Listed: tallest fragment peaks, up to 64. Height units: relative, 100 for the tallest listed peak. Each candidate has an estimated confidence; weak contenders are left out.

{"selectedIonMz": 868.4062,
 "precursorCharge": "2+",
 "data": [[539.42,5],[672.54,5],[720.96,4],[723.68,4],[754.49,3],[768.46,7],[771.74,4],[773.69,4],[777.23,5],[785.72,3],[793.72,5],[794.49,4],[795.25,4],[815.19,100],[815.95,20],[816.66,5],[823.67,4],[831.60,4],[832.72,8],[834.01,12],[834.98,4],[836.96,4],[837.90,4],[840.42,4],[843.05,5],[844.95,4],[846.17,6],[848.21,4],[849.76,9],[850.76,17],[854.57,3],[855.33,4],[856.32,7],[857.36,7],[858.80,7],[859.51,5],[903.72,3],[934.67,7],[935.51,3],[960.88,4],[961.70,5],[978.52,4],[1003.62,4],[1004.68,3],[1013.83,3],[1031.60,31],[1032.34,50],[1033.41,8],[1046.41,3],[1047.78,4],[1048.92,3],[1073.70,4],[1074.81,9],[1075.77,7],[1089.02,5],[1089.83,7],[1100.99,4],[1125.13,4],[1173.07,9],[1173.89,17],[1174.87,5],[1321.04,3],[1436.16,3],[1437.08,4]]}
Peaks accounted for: b10-H2O at 1046.41
Call: NLGDDSSIYVDPTDPK
Estimated probability: 90%
Modifications: none
Molecular formula: C74H114N18O30
Calculated mass: 1734.7948 Da
Observed mass: 1734.798 Da
Residues the ladder does not order: N1-K16

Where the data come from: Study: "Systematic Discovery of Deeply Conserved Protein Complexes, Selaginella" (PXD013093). The sample analysed here came from Selaginella moellendorffii. The sample: run type: fraction series; material: green tissue; extract: native protein extract, size exclusion chromatography; fraction: SEC fraction 20. Protein digestion was performed with trypsin. Recorded on Orbitrap Fusion Lumos. Fragment m/z values are accurate only to about 0.5.